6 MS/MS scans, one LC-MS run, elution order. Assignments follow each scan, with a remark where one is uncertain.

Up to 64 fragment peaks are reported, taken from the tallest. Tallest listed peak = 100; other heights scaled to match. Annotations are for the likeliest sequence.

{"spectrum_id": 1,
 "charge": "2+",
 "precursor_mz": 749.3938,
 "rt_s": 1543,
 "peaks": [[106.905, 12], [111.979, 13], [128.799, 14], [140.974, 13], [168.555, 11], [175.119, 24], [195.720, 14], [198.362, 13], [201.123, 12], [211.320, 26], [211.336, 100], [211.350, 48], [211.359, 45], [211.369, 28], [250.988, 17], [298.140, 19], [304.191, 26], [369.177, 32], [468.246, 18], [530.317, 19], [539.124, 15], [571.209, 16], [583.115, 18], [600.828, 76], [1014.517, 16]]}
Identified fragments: -
Peptide call: unknown

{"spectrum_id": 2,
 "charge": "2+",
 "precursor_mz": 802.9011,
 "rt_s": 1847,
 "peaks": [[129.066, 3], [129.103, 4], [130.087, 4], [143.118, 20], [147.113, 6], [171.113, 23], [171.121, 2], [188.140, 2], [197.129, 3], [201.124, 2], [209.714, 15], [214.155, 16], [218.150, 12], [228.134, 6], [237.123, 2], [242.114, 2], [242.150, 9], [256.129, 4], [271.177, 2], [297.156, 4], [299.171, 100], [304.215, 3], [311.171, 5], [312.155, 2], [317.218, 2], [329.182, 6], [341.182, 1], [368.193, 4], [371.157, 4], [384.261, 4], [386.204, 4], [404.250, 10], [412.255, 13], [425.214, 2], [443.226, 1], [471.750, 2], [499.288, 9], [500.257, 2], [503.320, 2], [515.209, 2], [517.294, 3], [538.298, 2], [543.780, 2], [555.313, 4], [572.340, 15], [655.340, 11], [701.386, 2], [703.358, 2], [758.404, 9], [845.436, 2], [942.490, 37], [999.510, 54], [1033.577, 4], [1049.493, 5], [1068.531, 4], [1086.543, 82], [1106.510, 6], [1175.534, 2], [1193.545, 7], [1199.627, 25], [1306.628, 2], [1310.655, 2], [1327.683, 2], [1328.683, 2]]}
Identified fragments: 1193.545 [y9], 1306.628 [y10 +I], 228.134 [b2 +LN], 299.171 [b3 +A], 412.255 [b4 +I], 500.257 [y4-NH3], 1175.534 [y9-H2O], 271.177 [a3], 384.261 [a4]
Peptide call: LNAIWM(ox)TQNERGR (30%)

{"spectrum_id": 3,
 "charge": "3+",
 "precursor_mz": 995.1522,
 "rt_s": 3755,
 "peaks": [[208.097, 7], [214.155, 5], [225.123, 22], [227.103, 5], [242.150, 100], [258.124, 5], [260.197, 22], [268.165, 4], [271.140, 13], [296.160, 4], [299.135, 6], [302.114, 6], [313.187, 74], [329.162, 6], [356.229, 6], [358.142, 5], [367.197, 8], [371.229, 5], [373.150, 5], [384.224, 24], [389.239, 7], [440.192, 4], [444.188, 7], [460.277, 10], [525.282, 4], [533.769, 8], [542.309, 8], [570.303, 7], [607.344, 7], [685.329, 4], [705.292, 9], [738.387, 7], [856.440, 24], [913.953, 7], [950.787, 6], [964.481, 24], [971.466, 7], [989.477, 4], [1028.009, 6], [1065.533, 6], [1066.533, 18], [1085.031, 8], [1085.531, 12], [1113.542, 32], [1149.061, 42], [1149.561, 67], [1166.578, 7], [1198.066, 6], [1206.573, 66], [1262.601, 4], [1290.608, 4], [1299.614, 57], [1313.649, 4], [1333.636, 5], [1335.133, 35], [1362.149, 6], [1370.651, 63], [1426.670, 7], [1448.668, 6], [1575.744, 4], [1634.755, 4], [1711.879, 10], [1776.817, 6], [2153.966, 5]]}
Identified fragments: -
Peptide call: unknown

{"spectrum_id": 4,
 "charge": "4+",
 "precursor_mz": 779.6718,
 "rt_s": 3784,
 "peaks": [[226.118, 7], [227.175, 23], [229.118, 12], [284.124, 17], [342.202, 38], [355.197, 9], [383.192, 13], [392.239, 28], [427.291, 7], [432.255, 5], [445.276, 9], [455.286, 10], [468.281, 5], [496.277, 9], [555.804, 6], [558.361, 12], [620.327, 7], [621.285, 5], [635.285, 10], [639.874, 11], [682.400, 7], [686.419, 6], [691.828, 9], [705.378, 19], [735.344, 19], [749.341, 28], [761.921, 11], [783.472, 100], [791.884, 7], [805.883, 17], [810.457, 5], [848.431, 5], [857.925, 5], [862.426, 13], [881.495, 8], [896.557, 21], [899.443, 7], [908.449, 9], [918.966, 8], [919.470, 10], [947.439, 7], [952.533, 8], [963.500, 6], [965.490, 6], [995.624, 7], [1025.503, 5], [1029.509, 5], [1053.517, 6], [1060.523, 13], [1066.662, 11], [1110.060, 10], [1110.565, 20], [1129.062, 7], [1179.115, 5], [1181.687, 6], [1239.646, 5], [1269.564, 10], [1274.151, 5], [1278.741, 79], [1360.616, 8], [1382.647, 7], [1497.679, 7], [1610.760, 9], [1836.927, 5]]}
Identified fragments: -
Peptide call: unassigned

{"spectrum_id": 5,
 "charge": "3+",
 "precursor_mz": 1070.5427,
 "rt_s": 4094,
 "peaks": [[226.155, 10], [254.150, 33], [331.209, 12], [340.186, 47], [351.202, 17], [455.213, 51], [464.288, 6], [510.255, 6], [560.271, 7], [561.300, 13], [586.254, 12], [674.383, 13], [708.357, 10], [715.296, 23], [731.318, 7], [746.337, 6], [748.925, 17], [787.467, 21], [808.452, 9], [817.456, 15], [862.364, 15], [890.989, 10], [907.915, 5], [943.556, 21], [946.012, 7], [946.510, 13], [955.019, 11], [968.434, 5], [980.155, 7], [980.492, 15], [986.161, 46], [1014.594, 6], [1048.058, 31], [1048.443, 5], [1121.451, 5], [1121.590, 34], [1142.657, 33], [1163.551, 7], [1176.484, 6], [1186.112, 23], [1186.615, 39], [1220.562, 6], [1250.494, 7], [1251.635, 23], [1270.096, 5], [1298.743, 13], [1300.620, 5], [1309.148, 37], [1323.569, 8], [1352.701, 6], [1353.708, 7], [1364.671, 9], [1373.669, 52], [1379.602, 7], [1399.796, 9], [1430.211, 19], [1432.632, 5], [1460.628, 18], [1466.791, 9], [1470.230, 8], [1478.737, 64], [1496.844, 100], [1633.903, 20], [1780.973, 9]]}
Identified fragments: -
Peptide call: none found

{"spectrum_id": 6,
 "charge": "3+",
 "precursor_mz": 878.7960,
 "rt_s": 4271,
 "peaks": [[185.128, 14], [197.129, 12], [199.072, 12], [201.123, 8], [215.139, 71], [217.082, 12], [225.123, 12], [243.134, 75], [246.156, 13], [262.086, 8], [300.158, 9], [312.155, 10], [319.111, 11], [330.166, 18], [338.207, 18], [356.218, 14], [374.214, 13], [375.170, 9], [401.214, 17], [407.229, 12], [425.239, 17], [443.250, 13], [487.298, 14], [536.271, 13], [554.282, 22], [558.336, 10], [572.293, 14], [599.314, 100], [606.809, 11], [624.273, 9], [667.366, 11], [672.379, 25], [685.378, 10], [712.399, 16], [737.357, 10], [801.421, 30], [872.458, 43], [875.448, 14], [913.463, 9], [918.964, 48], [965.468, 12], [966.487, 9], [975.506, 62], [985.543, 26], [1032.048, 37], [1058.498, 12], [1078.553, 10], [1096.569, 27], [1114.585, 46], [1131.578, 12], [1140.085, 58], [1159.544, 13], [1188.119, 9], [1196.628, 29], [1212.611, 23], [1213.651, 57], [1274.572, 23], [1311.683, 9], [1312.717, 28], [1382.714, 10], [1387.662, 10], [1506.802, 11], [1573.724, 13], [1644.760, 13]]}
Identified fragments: -
Peptide call: no confident match

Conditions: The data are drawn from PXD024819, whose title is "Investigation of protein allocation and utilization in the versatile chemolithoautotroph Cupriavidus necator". Source species: Cupriavidus necator H16. The sample: strain: H16 (DSM 428); genome: GCA_000009285.2; material: whole cells; setting: chemostat steady state; medium: minimal medium, ammonium limitation (fructose carbon source); dilution rate: 0.20 per hour. Proteins were digested with trypsin. Precursors were fragmented using HCD; instrument: Q Exactive HF.